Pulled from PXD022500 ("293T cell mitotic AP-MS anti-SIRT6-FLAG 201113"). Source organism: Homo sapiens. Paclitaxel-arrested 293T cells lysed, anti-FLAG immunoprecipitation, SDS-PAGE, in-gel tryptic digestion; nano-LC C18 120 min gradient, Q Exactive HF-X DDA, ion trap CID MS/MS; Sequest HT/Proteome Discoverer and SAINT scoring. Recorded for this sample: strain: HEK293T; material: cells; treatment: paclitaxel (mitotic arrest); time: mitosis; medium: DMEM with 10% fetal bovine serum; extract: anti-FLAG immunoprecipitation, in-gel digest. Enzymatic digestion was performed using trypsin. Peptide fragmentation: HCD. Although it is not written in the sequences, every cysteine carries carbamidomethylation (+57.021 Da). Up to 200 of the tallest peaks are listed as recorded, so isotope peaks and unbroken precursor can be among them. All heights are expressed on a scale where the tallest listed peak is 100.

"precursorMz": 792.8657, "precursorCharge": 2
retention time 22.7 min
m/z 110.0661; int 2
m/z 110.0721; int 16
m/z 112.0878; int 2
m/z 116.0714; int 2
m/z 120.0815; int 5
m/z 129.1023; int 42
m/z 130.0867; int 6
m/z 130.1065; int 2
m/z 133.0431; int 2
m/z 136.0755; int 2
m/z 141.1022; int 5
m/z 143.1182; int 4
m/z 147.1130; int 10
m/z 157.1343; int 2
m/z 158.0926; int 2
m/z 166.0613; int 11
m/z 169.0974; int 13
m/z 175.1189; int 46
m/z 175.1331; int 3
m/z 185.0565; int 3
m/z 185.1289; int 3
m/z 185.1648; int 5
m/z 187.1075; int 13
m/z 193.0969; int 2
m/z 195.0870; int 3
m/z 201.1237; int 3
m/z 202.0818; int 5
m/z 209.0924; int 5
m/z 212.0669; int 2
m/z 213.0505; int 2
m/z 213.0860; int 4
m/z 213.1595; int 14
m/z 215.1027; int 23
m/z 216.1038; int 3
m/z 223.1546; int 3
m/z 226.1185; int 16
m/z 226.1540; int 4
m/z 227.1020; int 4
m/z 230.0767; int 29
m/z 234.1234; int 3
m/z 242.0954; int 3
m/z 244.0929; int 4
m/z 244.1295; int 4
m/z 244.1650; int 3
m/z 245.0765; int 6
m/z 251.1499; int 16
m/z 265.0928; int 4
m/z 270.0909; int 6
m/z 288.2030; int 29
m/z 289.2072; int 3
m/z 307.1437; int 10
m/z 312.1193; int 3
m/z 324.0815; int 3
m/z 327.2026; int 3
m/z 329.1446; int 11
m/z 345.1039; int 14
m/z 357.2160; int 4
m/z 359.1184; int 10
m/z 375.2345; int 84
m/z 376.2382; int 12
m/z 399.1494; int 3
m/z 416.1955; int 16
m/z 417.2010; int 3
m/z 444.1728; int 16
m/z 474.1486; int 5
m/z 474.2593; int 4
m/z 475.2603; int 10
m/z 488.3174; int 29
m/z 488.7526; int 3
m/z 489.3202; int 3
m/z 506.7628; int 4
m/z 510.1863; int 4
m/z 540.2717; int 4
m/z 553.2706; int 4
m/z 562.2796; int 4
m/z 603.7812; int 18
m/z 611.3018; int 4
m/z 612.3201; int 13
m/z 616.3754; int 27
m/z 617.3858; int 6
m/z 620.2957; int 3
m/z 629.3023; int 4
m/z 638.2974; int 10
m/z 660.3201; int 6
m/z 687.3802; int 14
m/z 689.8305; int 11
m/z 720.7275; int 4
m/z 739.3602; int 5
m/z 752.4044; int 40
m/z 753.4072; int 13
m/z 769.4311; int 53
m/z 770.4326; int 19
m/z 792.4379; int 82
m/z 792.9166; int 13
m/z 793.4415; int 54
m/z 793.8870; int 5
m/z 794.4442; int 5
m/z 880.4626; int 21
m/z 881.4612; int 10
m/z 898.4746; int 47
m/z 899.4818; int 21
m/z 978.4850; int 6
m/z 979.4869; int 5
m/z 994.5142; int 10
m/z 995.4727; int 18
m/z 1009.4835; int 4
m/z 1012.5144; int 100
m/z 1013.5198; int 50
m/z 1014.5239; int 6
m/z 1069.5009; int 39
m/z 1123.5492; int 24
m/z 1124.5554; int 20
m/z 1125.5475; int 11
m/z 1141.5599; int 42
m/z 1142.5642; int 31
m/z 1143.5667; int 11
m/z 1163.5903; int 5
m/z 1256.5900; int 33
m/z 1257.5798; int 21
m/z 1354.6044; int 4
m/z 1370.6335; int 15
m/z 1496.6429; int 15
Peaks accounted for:
175.1189 → y1+ +R
288.2030 → y2+ +L
375.2345 → y3+ +S
488.3174 → y4+ +L
616.3754 → y5+ +Q
769.4311 → y6+ +H[Oxidation]
898.4746 → y7+ +E
1012.5144 → y8+ +N
506.7628 → y8++
1141.5599 → y9+ +E
1256.5900 → y10+ +D
1370.6335 → y11+ +N
215.1027 → b2+ +VD
329.1446 → b3+ +N
444.1728 → b4+ +D
158.0926 → y1-NH3+
752.4044 → y6-NH3+
880.4626 → y7-H2O+
994.5142 → y8-H2O+
1123.5492 → y9-H2O+
562.2796 → y9-H2O++
312.1193 → b3-NH3+
187.1075 → a2+
201.1237 → int(LS)
202.0818 → int(DN-CO)
230.0767 → int(DN)
244.0929 → int(EN)
245.0765 → int(DE)
345.1039 → int(DND)
359.1184 → int(NDE)
474.1486 → int(DNDE)
110.0721 → H immonium
112.0878 → R-NH3 immonium
216.1038 → b2+ M+1
289.2072 → y2+ M+1
376.2382 → y3+ M+1
489.3202 → y4+ M+1
753.4072 → y6-NH3+ M+1
770.4326 → y6+ M+1
881.4612 → y7-H2O+ M+1
899.4818 → y7+ M+1
1013.5198 → y8+ M+1
1014.5239 → y8+ M+2
1124.5554 → y9-H2O+ M+1
1142.5642 → y9+ M+1
1143.5667 → y9+ M+2
Ranking:
#1 VDNDENEH[Oxidation]QLSLR	0.90
Mods: oxidation on H8
Precursor error: -0.5 ppm
Protein match: Nucleophosmin (NPM1, P06748)
Taxon: Homo sapiens
Measured neutral mass: 1583.717 Da
Order taken from the database: V1-D2